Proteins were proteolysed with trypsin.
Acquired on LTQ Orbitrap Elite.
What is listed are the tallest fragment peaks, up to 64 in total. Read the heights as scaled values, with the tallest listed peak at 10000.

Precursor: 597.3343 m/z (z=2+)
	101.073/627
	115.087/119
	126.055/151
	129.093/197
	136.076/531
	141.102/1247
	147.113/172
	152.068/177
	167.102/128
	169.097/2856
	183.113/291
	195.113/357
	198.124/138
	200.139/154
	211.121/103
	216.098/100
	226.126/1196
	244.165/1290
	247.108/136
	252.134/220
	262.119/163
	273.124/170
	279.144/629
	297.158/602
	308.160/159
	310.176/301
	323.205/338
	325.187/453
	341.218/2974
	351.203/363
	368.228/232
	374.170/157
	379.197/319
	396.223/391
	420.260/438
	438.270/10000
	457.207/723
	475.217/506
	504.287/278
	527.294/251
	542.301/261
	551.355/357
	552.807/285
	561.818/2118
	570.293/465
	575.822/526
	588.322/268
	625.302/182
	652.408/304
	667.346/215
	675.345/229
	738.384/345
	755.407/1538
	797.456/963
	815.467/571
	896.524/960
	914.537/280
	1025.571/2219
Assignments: imm Y at 136.076, a2 at 141.102, y1 at 147.113, b2 at 169.097, internal PP at 195.113, y2 at 244.165, a3 at 252.134, b3-H2O at 262.119, internal PQ[Ammonia-loss]V at 308.160, y3-H2O at 323.205, y3 at 341.218, a4 at 351.203, internal Q[Ammonia-loss]VY at 374.170, b4 at 379.197, y4-H2O at 420.260, y4 at 438.270, internal Q[Ammonia-loss]VYT at 475.217, y9-H2O++ at 504.287, y5 at 551.355, y10-H2O++ at 552.807, y10++ at 561.818, precursor-H2O++ at 588.322, b6-H2O at 625.302, y6 at 652.408, b7-H2O at 738.384, y7-H2O at 797.456, y7 at 815.467, y8-H2O at 896.524, y8 at 914.537, y9 at 1025.571
Candidate: APQ[Ammonia-loss]VYTIPPPK
How sure: 75%
Measured neutral mass: 1192.654 Da